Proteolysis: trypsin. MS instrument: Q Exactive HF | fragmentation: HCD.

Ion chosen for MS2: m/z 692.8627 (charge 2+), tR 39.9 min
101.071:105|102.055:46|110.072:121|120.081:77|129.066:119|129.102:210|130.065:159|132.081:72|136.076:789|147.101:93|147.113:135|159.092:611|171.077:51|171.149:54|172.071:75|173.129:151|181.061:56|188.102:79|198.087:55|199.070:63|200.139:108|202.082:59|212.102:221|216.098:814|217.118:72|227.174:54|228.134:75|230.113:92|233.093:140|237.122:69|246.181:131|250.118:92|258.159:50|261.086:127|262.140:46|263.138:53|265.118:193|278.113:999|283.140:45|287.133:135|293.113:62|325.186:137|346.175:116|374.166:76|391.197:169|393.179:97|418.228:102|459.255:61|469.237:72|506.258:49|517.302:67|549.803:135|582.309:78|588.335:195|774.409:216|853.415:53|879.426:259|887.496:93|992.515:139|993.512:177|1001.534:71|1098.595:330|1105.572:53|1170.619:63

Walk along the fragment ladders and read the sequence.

Taking the precursor at m/z 692.8627 with its charge of 2+, we get a neutral mass of 1383.711 Da.

y ladder as read from the C-terminus, with water plus a proton (19.018) as the base:
y1 147.113: +128.095 = K
y2 246.181: +99.068 = V
y4 418.228: +172.047 = possibly D + G (order not shown)
y5 517.302: +99.074 = V
y6 588.335: +71.033 = A
y7 774.409: +186.074 = W
y8 887.496: +113.087 = L/I
y9 1001.534: +114.038 = N
y10 1098.595: +97.061 = P
Remaining mass between the last y ion and MH+: 286.12 = an unread stretch

b series | from N-terminus | start H+ (1.007):
b2 216.098: +215.091 = possibly N + T, or Q + S (order not shown)
b3 287.133: +71.035 = A

These singly charged ions give only part of the sequence: [gap 215.091]APNLWAV[gap 172.047]VK. L stands for leucine or isoleucine, which have the same mass.

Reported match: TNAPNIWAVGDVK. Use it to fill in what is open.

TN accounts for the 215.091 gap (calc. 215.091).
GD accounts for the 172.047 gap (calc. 172.048).
The whole peptide comes to 1383.715 Da, against 1383.711 measured.

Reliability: 0.99
Peak identities:
mz,ion
129.10,y(1)-H2O
147.11,y(1)
159.09,immonium W
188.10,a(2)
198.09,b(2)-H2O
199.07,b(2)-NH3
216.10,b(2)
228.13,int AVG
246.18,y(2)
283.14,int NAP
287.13,b(3)
325.19,int PNI
418.23,y(4)
517.30,y(5)
549.80,y(10)^2+
588.34,y(6)
774.41,y(7)
887.50,y(8)
1001.53,y(9)
1098.60,y(10)